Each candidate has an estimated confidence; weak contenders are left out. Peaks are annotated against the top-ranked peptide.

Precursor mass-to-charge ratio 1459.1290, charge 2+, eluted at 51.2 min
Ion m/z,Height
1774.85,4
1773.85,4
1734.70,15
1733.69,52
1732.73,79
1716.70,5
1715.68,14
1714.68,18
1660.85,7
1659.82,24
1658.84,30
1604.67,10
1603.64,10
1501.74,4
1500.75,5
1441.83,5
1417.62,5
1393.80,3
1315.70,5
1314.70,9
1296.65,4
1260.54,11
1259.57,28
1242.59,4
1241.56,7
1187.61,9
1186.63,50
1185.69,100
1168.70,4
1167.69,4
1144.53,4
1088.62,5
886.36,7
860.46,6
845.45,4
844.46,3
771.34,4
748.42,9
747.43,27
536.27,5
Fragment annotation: 536.27: y4, 747.43: y6, 748.42: y6 13C, 771.34: b6, 860.46: y7, 886.36: b7, 1088.62: y9, 1144.53: b9, 1167.69: y10-H2O, 1185.69: y10, 1186.63: y10 13C, 1241.56: b10-H2O, 1259.57: b10, 1260.54: b10 13C, 1296.65: y11-H2O, 1314.70: y11, 1315.70: y11 13C, 1417.62: b12, 1500.75: y12, 1501.74: y12 13C, 1603.64: b13, 1604.67: b13 13C, 1658.84: y14, 1659.82: y14 13C, 1714.68: b14-H2O, 1732.73: b14, 1733.69: b14 13C, 1773.85: y15, 1774.85: y15 13C
First choice: KPEDWDDEEDGTWEPPMIPNPEYK
Probability: 0.90
Other candidates: none
Monoisotopic mass: 2916.2436 Da
Mass error: -0.1 ppm
Matched intensity: 88%
Backbone bonds with an ion: 11 of 23
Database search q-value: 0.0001
Species: Chlamydomonas reinhardtii
Observed mass: 2916.243 Da
Order taken from the database: K1-D6, G11-T12, P16-M17, P19-N20, P21-K24

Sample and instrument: Taxonomy: Chlamydomonas reinhardtii. Sample details: run type: fraction series; material: whole cells; fraction: 50. Digested with trypsin. The method of fragmentation was CID. Low-resolution MS/MS; allow 0.5 m/z on fragment masses.